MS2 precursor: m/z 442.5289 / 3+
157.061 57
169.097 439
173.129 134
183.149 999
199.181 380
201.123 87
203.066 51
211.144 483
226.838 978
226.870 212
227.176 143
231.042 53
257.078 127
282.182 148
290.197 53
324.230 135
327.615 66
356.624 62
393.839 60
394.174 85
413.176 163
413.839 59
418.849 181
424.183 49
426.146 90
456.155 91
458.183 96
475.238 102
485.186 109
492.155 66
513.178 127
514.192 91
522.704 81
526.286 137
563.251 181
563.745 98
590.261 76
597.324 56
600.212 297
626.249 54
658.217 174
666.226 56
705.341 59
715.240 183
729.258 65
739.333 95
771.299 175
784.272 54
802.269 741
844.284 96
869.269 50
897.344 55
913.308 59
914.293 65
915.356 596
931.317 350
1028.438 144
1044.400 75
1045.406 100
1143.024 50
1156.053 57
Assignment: APILSDSSC(gsh)K
Match confidence: fairly confident, 85%
Could also be: something else - doubtful, 15%
Calculated mass: 1324.5639 Da
Mass error: +0.7 ppm
Bond coverage: 6 of 9
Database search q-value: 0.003
Protein match: Serine protease 1 (PRSS1, P00760)
Species: Bos taurus
Precursor neutral mass: 1324.565 Da
Order not shown by the fragments: S7-K10
Peak labels:
  169.097 b2
  282.182 b3
  418.849 y9^3
  514.192 y7-NH3^2
  522.704 y7^2
  597.324 b6
  729.258 y4
  844.284 y5
  913.308 y6-H2O
  914.293 y6-NH3
  931.317 y6
  1044.400 y7

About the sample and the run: Sample source (organism): Escherichia coli. The sample: material: cells. Digested with trypsin. Which fragmentation method? HCD.